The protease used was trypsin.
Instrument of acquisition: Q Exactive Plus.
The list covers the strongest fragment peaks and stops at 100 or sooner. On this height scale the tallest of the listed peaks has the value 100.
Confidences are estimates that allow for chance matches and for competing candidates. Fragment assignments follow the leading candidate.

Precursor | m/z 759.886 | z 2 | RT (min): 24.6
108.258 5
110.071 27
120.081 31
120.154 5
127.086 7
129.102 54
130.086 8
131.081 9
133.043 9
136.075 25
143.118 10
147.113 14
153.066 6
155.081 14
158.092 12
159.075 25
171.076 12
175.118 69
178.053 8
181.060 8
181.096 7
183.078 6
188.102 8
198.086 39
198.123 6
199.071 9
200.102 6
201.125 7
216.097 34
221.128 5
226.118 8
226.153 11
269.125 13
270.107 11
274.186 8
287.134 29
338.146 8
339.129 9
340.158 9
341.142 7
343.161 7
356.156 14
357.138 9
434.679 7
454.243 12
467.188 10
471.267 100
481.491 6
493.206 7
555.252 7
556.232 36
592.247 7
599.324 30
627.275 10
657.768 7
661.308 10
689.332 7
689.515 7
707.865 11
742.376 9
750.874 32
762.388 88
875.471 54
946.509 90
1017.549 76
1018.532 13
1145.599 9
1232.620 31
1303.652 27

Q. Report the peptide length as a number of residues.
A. Its length is 14 residues.

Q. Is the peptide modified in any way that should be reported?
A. No modification to report.

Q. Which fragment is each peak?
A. {"y1": 175.118, "y4": 471.267, "y5": 599.324, "y6": 762.388, "y7": 875.471, "y8": 946.509, "y9": 1017.549, "y10": 1145.599, "b2": 216.097, "b3": 287.134, "y1-NH3": 158.092, "y4-NH3": 454.243, "b2-H2O": 198.086, "b2-NH3": 199.071, "b3-H2O": 269.125, "b3-NH3": 270.107, "b4-H2O": 356.156, "b4-NH3": 357.138, "b6-H2O": 555.252, "b6-NH3": 556.232, "b7-NH3": 627.275, "a2": 188.102, "precursor-H2O²⁺": 750.874, "int. SA-CO": 131.081, "int. SA": 159.075, "int. QP-CO": 198.123, "int. QA": 200.102, "int. QP": 226.118, "immonium Y": 136.075}

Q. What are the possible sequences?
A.
1. QSASQAALYQPAQR - 0.99